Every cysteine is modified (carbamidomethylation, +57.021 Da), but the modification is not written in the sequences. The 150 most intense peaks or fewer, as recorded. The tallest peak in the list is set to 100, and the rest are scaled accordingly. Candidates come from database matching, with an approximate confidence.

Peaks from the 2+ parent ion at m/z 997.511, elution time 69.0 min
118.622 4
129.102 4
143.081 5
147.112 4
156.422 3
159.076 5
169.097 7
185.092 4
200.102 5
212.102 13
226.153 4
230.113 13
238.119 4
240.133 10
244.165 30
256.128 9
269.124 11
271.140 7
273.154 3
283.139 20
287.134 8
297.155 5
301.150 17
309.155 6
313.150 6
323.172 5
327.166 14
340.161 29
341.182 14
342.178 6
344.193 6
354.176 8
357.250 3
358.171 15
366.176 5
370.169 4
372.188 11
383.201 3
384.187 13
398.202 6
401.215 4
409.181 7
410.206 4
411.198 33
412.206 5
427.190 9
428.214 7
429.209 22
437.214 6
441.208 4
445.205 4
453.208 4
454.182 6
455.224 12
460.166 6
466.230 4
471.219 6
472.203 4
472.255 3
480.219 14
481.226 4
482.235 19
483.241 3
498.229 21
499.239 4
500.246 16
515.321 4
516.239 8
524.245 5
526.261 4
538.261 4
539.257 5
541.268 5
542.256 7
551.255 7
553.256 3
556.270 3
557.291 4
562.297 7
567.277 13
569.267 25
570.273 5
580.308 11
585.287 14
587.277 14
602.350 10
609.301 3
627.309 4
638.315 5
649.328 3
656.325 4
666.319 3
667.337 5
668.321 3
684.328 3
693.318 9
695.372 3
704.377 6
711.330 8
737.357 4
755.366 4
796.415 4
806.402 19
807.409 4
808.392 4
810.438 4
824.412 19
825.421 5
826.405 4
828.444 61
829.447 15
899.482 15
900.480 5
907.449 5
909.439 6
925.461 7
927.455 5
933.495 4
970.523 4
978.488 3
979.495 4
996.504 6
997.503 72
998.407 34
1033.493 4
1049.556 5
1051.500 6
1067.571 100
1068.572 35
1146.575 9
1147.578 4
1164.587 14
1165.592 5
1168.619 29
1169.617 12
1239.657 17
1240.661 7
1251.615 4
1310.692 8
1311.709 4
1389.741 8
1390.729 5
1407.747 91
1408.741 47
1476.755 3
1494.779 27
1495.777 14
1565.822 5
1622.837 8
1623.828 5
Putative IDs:
* AASAAGASPAATPAAPESGTIPK (very high, 99%)
PTMs: none
Formula: C85H140N24O31
Species: Mus musculus
Matched peaks: 129.102 y1-H2O; 143.081 b2; 147.112 y1; 159.076 int AS; 169.097 int PA; 185.092 int SP; 200.102 int AAG; 212.102 b3-H2O; 226.153 y2-H2O; 230.113 b3; 238.119 int ASP-H2O; 240.133 int PAA; 244.165 y2; 256.128 int ASP; 271.140 int AAGA; 273.154 a4; 283.139 b4-H2O; 287.134 int SAAG; 301.150 b4; 313.150 int GASP; 327.166 int ASPA; 341.182 int PAAT; 344.193 a5; 354.176 b5-H2O; 357.250 y3; 372.188 b5; 401.215 a6; 411.198 b6-H2O; 412.206 b6-H2O iso1; 429.209 b6; 466.230 int PAAPE; 472.203 int PESGT; 482.235 b7-H2O; 483.241 b7-H2O iso1; 500.246 b7; 515.321 y5; 569.267 b8-H2O; 570.273 b8-H2O iso1; 585.287 int PESGTI; 587.277 b8; 602.350 y6; 666.319 b9-H2O; 684.328 b9; 695.372 y15-H2O 2+; 704.377 y15 2+; 737.357 b10-H2O; 755.366 b10; 808.392 b11-H2O; 810.438 y8-H2O; 826.405 b11; 828.444 y8; 829.447 y8 iso1; 899.482 y9; 900.480 y9 iso1; 909.439 b12-H2O; 927.455 b12; 970.523 y10; 1049.556 y11-H2O; 1067.571 y11; 1068.572 y11 iso1; 1168.619 y12; 1169.617 y12 iso1; 1239.657 y13; 1240.661 y13 iso1; 1310.692 y14; 1389.741 y15-H2O; 1407.747 y15; 1408.741 y15 iso1; 1476.755 y16-H2O; 1494.779 y16; 1495.777 y16 iso1; 1565.822 y17; 1622.837 y18; 1623.828 y18 iso1

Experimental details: The sample is from Mus musculus. The peptides result from digestion with trypsin. MS2 spectra: HCD, acquired on Orbitrap Exploris 480.